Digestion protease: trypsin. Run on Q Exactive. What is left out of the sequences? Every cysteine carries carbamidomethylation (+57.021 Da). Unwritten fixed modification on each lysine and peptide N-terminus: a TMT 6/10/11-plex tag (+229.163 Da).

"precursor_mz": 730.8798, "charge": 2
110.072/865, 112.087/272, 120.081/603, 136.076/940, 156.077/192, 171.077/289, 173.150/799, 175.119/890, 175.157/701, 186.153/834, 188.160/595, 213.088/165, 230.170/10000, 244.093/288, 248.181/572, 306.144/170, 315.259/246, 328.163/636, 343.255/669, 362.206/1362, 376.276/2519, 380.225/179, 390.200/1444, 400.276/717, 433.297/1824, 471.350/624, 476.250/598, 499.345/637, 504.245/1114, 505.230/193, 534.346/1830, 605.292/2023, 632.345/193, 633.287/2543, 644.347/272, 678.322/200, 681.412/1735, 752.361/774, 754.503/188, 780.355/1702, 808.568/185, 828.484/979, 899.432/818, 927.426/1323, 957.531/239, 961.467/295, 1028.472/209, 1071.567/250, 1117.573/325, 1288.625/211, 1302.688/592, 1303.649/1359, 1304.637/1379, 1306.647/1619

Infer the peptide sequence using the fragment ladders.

In neutral form, the 2+ precursor at m/z 730.8798 has a mass of 1459.745 Da.

Beginning at water plus a proton (19.018), read the y ions from the C-terminus:
y1 376.276: +357.258 = K(+229.16)
y2 433.297: +57.021 = G
y3 534.346: +101.049 = T
y4 681.412: +147.066 = F
y5 828.484: +147.072 = F
y6 957.531: +129.047 = E
y7 1071.567: +114.036 = N
From the last y ion to the whole peptide (MH+): 389.19 = C(+57.02) with the terminal +229.16

b series | from N-terminus | start H+ (1.007):
b1 390.200: +389.193 = C(+57.02) with the terminal +229.16
b2 504.245: +114.045 = N
b3 633.287: +129.042 = E
b4 780.355: +147.068 = F
b5 927.426: +147.071 = F
b6 1028.472: +101.046 = T
Final b -> MH+ less water: 414.27 = a gap consistent with G + K(+229.16)

The match is CNEFFTGK (calculated mass 1459.754 Da).

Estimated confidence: confident
Explained peaks:
| m/z | ion |
|---|---|
| 376.276 | y1 |
| 433.297 | y2 |
| 534.346 | y3 |
| 681.412 | y4 |
| 828.484 | y5 |
| 957.531 | y6 |
| 1071.567 | y7 |
| 390.200 | b1 |
| 504.245 | b2 |
| 633.287 | b3 |
| 780.355 | b4 |
| 927.426 | b5 |
| 1028.472 | b6 |
| 362.206 | a1 |
| 476.250 | a2 |
| 605.292 | a3 |
| 752.361 | a4 |
| 899.432 | a5 |
| 244.093 | int NE |
| 306.144 | int FTG |
| 120.081 | F immonium |
| 230.170 | cleaved tag |